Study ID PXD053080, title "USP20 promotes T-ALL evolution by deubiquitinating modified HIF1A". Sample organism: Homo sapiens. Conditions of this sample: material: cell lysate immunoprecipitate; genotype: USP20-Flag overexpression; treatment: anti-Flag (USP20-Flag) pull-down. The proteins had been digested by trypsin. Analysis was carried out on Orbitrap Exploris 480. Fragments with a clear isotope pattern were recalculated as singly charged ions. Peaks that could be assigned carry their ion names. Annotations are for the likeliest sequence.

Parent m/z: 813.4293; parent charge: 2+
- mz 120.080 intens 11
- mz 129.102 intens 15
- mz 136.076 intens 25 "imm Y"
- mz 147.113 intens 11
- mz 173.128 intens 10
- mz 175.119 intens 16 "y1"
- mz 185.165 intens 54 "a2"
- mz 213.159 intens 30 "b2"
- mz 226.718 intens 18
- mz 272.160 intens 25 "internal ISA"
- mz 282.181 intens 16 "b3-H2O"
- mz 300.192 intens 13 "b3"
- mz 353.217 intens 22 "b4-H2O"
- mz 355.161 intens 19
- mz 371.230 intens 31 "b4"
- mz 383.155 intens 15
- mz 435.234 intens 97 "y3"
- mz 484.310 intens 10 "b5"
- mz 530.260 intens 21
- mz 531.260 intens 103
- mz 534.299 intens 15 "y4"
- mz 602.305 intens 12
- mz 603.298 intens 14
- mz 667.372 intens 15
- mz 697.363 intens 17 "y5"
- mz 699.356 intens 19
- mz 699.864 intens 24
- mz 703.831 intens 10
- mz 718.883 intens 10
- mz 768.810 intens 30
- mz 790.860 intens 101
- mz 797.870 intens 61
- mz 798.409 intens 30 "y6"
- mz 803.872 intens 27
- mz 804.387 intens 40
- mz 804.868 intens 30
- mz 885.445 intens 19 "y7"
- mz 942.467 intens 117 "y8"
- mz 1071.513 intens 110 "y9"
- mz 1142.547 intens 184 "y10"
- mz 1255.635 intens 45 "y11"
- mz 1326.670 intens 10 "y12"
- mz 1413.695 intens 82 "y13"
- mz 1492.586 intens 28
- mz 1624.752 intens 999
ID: VISALAEGSTYVPYR
Confidence in the match: 0.99
Precursor mass error: -1.2 ppm | Share of listed intensity explained: 37% | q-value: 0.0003 | Source protein: Kinesin-1 heavy chain (KIF5B, P33176) | Protein positions: 264-278 | Taxon: Homo sapiens | Observed mass: 1624.844 Da | Specificity: one end was not made by the enzyme | Residues the ladder does not order: V1-I2, P13-Y14